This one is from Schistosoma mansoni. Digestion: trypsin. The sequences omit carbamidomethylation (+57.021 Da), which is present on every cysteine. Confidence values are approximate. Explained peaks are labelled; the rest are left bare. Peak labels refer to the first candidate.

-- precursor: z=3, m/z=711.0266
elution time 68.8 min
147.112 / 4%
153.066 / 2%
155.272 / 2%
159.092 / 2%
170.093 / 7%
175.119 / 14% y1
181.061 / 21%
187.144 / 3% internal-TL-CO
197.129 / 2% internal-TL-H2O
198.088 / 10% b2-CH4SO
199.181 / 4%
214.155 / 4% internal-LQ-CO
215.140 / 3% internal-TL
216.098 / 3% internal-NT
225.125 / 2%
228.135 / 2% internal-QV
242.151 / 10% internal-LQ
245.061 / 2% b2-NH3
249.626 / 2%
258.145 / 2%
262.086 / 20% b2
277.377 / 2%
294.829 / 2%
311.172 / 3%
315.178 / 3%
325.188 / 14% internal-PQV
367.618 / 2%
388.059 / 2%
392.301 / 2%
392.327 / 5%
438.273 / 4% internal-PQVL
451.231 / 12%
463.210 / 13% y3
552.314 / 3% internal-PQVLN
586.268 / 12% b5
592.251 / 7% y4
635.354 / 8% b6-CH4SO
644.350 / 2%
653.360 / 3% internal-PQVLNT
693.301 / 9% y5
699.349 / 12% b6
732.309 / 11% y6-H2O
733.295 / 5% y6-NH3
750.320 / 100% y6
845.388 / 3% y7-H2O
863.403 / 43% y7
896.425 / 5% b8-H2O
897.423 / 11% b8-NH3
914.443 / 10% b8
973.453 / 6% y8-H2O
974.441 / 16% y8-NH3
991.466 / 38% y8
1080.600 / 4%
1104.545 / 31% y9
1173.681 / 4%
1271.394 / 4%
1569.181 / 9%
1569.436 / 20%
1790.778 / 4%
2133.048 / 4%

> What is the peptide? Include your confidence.
NM(ox)PQVLNTLLQLGTECQR
Probability correct: 99%

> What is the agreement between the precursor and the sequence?
Calculation gives m/z 711.0260, hence an error of +0.8 ppm.

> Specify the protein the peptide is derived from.
Calponin (G4LUS0), residues 127 to 144 (not unique: other genes encoding it, 1).

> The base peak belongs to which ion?
Ion y6 is the peak at m/z 750.320: the last 6 residues (GTECQR), charge 1+.